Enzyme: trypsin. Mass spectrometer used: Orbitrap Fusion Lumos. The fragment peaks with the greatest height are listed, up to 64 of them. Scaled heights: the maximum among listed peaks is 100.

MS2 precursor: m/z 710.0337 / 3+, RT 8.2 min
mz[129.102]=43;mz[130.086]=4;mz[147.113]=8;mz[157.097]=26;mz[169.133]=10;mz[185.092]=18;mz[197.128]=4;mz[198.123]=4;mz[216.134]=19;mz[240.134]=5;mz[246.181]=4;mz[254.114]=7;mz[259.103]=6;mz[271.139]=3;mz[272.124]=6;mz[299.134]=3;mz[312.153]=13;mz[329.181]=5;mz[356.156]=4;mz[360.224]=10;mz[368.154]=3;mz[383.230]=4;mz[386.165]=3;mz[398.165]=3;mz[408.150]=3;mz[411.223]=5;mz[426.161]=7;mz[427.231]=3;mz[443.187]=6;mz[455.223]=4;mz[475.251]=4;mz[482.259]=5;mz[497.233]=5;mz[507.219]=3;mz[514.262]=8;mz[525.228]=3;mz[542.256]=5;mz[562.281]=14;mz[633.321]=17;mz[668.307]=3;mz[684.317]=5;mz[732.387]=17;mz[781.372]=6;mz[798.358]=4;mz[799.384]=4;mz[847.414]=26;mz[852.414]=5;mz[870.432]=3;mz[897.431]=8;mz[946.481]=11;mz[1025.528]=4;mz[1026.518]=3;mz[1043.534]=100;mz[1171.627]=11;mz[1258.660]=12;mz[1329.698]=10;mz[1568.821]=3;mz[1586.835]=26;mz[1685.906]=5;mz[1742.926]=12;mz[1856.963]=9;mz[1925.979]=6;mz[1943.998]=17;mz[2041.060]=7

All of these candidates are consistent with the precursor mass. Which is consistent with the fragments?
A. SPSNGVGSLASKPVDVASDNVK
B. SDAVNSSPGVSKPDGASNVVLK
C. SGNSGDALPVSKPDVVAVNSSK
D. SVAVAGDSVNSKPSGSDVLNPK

Option A.

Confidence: confident, 99%
Peak identities: {"y_1": 147.113, "y_2": 246.181, "y_3": 360.224, "y_4": 475.251, "y_5": 562.281, "y_6": 633.321, "y_7": 732.387, "y_8": 847.414, "y_9": 946.481, "y_10": 1043.534, "y_11": 1171.627, "y_12": 1258.660, "y_13": 1329.698, "y_16": 1586.835, "y_17": 1685.906, "y_18": 1742.926, "y_19": 1856.963, "y_20": 1943.998, "y_21": 2041.060, "b_2": 185.092, "b_3": 272.124, "b_4": 386.165, "b_5": 443.187, "b_6": 542.256, "b_10": 870.432, "y_1-H2O": 129.102, "y_1-NH3": 130.086, "y_10-H2O": 1025.528, "y_16-H2O": 1568.821, "y_20-H2O": 1925.979, "b_3-H2O": 254.114, "b_4-H2O": 368.154, "b_5-NH3": 426.161, "b_6-NH3": 525.228, "b_10-H2O": 852.414, "a_2": 157.097, "a_6": 514.262, "int. PV-CO": 169.133, "int. PV": 197.128, "int. SK-H2O": 198.123, "int. SK": 216.134, "int. SNG": 259.103, "int. NGV": 271.139, "int. PSN": 299.134, "int. PVD": 312.153, "int. GSLA": 329.181, "int. PSNG": 356.156, "int. PVDV": 411.223, "int. PSNGV": 455.223, "int. PVDVA": 482.259}